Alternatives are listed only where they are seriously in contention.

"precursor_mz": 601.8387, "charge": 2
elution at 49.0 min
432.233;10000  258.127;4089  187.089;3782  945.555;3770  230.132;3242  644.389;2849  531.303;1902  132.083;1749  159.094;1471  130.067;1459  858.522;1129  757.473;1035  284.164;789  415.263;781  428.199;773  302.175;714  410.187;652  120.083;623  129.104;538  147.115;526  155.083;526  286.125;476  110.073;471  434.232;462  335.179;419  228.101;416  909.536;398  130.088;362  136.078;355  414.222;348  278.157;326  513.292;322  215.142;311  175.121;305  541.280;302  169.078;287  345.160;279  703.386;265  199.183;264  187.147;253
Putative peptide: AWSTIIVPGMK
Match probability: 99%
Runners-up: none found
Formula: C56H91N13O14S
Calculated monoisotopic mass: 1201.6529 Da
Explained intensity: 76%
Cleavages seen: 9 of 10
Protein match: Tubulin monoglycylase TTLL3 (TTLL3, Q9Y4R7)
Location: 419-429
Protein's organism: Homo sapiens
Precursor neutral mass: 1201.663 Da
Order taken from the database: A1-W2
Marked peaks: y1-H2O (129.10), y1-NH3 (130.09), y1 (147.12), int(PG) (155.08), imm. W (159.09), int(TI-CO) (187.15), int(TI) (215.14), a2 (230.13), b2 (258.13), y2 (278.16), int(STI-H2O) (284.16), int(PGM) (286.13), int(STI) (302.18), y3 (335.18), b3 (345.16), y4-H2O (414.22), int(STII) (415.26), b4-H2O (428.20), y4 (432.23), y5 (531.30), b5-H2O (541.28), y6 (644.39), y7 (757.47), y8 (858.52), y9 (945.56)

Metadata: The specimen is from Homo sapiens. The peptide ions were fragmented by HCD.